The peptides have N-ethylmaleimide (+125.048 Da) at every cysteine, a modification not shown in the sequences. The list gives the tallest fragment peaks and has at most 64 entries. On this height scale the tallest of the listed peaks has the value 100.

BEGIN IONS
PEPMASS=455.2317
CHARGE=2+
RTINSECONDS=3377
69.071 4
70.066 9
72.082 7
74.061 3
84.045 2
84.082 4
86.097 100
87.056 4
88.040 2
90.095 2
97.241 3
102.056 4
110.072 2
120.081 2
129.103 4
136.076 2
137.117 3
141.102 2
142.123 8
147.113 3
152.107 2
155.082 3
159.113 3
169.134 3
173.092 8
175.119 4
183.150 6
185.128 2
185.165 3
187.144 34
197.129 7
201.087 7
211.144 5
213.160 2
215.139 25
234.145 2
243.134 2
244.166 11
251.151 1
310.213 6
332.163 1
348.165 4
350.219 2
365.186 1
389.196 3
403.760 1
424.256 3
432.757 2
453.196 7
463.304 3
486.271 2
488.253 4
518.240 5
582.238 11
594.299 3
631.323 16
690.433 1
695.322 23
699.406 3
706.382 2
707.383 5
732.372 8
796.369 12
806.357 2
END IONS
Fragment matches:
175.119  y1 +R
453.196  y3 +M[Oxidation]M
582.238  y4 +E
695.322  y5 +L
348.165  y5^2
796.369  y6 +T
215.139  b2 +IT
389.196  y3-CH4SO
518.240  y4-CH4SO
631.323  y5-CH4SO
732.372  y6-CH4SO
197.129  b2-H2O
310.213  b3-H2O
187.144  a2
243.134  internal LE
74.061  immonium T
84.045  immonium E-H2O
86.097  immonium L/I
102.056  immonium E
Best candidate: ITLEM[Oxidation]MR - 0.50 / ITLEMM[Oxidation]R - 0.45
Localization is not certain.
From protein: Proline dehydrogenase 1, mitochondrial (slgA, Q04499)
Location: 461-467

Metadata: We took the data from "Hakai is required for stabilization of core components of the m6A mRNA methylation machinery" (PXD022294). Origin (species): Drosophila melanogaster. Recorded for this sample: strain: S2R+; material: cells; silac mix: Hakai knockdown (heavy) vs lacZ control knockdown (light), forward. Digestion: trypsin. Mass spectrometer: Q Exactive Plus. Fragmentation method: HCD.